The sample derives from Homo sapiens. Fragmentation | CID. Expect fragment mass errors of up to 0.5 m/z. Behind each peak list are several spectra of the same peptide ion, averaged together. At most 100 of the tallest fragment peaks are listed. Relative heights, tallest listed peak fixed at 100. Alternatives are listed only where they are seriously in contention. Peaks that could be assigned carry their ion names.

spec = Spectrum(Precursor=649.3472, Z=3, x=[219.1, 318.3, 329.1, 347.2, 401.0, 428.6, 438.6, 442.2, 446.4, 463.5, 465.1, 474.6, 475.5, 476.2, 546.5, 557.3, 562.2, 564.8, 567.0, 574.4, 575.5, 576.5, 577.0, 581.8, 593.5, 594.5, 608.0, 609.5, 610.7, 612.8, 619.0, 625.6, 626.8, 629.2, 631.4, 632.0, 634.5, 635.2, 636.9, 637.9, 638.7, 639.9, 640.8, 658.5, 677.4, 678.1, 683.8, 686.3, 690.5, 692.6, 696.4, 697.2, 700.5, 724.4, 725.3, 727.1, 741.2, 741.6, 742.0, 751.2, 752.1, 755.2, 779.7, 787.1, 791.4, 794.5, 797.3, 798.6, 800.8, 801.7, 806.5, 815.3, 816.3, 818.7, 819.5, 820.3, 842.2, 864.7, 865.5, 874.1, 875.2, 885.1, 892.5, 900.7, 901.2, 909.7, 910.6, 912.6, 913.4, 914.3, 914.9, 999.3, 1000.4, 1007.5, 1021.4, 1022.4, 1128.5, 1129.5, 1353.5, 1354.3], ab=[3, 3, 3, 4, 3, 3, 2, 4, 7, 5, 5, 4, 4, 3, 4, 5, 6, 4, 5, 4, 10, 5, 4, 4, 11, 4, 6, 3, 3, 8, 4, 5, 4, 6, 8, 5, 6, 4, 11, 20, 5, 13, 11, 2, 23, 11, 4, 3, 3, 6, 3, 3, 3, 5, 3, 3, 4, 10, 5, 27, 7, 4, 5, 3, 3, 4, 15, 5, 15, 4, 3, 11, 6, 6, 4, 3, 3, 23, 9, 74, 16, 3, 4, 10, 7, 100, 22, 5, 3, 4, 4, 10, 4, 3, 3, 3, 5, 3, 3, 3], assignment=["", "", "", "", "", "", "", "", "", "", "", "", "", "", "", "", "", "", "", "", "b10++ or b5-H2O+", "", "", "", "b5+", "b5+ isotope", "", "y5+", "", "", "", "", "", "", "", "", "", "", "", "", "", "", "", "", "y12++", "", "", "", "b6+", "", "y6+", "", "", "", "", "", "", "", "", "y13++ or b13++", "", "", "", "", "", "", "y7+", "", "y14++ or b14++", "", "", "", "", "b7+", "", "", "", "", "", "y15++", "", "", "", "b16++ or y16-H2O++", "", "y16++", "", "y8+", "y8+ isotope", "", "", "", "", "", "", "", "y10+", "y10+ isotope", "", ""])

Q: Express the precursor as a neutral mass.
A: M = (m/z − 1.00728) × 3 = 1945.020 Da.

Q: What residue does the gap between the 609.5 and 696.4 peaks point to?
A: Taking the difference yields 86.9, in agreement with serine (S), residue mass 87.0.

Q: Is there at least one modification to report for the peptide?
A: No, there is none to report.

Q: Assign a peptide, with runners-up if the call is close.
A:
#1 KAFVFPKESDTSYVSLK	99%